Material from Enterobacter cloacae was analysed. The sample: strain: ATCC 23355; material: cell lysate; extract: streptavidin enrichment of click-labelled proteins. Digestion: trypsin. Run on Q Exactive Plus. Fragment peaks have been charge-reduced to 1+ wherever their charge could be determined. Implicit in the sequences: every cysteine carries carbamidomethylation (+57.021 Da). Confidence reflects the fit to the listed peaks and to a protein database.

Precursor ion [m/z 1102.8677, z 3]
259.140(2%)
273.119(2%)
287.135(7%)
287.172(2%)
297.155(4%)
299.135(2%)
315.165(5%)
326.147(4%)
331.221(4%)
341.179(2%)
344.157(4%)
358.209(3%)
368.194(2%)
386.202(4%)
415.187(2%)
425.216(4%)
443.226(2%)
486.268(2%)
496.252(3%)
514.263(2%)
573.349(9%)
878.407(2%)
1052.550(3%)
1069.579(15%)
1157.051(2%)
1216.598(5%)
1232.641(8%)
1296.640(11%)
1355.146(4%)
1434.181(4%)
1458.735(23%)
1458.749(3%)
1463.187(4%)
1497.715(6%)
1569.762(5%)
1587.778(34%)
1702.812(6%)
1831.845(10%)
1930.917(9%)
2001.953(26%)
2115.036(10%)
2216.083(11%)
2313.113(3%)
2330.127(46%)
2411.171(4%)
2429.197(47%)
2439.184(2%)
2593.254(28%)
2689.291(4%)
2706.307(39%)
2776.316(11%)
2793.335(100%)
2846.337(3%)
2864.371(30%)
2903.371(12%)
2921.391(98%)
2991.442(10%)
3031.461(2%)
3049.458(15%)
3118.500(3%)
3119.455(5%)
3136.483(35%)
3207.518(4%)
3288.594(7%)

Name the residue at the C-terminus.
Arginine [R].

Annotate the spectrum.
273.119 -> internal-ASN, 287.135 -> internal-ASGA, 287.172 -> a_4, 297.155 -> b_4-H2O, 315.165 -> b_4, 331.221 -> y_2, 358.209 -> a_5, 368.194 -> b_5-H2O, 386.202 -> b_5, 425.216 -> b_6-H2O, 443.226 -> b_6, 486.268 -> a_7, 496.252 -> b_7-H2O, 514.263 -> b_7, 573.349 -> y_4, 878.407 -> b_10, 1052.550 -> y_9-NH3, 1069.579 -> y_9, 1157.051 -> y_20-NH3(2+), 1232.641 -> y_10, 1296.640 -> y_22(2+), 1458.735 -> y_12, 1569.762 -> y_13-H2O, 1587.778 -> y_13, 1702.812 -> y_14, 1831.845 -> y_15, 1930.917 -> y_16, 2001.953 -> y_17, 2115.036 -> y_18, 2216.083 -> y_19, 2313.113 -> y_20-NH3, 2330.127 -> y_20, 2411.171 -> y_21-H2O, 2429.197 -> y_21, 2689.291 -> y_23-NH3, 2706.307 -> y_23, 2776.316 -> y_24-NH3, 2793.335 -> y_24, 2864.371 -> y_25, 2903.371 -> y_26-H2O, 2921.391 -> y_26, 3031.461 -> y_28-H2O, 3049.458 -> y_28, 3118.500 -> y_29-H2O, 3119.455 -> y_29-NH3, 3136.483 -> y_29, 3207.518 -> y_30

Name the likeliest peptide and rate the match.
VASGAGASNYVNTIAVEDEPEYPGNLDLERR
Estimated probability: 99%

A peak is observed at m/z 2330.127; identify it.
At m/z 2330.127: y_20, corresponding to the last 20 residues (NTIAVEDEPEYPGNLDLERR), charge 1+.